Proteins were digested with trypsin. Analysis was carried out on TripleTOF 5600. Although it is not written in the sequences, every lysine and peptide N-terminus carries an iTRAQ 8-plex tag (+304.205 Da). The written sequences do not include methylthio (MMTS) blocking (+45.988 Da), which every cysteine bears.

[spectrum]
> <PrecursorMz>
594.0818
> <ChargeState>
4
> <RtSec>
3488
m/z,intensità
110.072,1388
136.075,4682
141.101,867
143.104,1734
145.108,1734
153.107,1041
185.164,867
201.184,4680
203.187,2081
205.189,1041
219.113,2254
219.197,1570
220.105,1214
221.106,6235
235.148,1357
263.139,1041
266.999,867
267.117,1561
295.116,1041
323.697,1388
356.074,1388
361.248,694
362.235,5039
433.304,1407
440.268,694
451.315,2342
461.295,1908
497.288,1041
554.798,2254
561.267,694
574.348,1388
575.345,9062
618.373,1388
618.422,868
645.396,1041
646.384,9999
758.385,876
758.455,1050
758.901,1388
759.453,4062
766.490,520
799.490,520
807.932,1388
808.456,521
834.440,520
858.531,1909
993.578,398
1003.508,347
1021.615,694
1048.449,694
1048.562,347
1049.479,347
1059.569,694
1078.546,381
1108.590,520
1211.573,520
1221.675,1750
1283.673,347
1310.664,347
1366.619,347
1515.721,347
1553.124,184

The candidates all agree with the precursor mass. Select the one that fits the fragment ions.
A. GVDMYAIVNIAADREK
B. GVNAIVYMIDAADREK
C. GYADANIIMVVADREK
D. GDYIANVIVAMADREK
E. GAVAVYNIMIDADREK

GVNAIVYMIDAADREK, option B. Matching b and y ions: 5 for A, 15 for B, 2 for C, 2 for D and 2 for E.

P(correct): 99%
Peak labels:
b4+	646.384
b3+	575.345
b1+	362.235
Y immonium	136.075
b5+	759.453
y1+	451.315
y7++	554.798
b6+	858.531
b2+	461.295
y8+	1221.675
a2+	433.304
y11++	807.932
VY internal	263.139
y6++	497.288
y10++	758.385
b7+	1021.615
y7+	1108.590
y6+	993.578